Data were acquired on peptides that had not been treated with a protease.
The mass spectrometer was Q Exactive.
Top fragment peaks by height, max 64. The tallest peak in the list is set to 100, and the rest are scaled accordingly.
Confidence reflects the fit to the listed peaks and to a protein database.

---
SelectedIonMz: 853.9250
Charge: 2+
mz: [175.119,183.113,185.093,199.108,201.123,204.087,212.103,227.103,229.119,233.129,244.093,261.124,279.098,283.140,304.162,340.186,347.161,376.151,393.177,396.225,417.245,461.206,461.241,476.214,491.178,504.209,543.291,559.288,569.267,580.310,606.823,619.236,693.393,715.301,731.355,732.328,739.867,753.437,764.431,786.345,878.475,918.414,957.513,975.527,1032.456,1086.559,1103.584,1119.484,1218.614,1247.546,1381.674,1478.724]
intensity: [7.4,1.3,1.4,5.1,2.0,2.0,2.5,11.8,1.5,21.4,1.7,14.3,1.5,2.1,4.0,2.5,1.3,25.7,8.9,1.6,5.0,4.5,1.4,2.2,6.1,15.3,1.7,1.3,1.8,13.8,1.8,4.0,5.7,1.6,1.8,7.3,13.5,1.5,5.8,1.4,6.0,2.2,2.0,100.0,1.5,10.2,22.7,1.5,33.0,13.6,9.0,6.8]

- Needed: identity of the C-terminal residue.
  It is arginine (R).

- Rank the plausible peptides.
  IDPYDQPNAIYIER
Assignment confidence: 99%

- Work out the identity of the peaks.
  175.119	y1
201.123	a2
212.103	PN internal
229.119	b2
233.129	PY-CO internal
244.093	DQ internal
261.124	PY internal
279.098	YD internal
283.140	PNA internal
304.162	y2
376.151	DPY internal
396.225	PNAI internal
417.245	y3
491.178	DPYD internal
504.209	PYDQ internal
543.291	y9-H2O(2+)
559.288	PNAIY internal
580.310	y4
693.393	y5
715.301	b6-NH3
731.355	y12-NH3(2+)
732.328	b6
739.867	y12(2+)
764.431	y6
878.475	y7
957.513	y8-H2O
975.527	y8
1086.559	y9-NH3
1103.584	y9
1218.614	y10
1381.674	y11
1478.724	y12

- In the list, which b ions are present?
  b2 and b6.

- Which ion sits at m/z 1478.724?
  The peak at m/z 1478.724 is assigned to y12, which represents the last 12 residues (PYDQPNAIYIER), charge 1+.

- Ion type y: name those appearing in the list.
  y1, y2, y3, y4, y5, y6, y7, y8, y9, y10, y11 and y12.

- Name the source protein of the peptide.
  Sortilin-related receptor (Sorl1, O88307, Mus musculus), residues 255 to 268.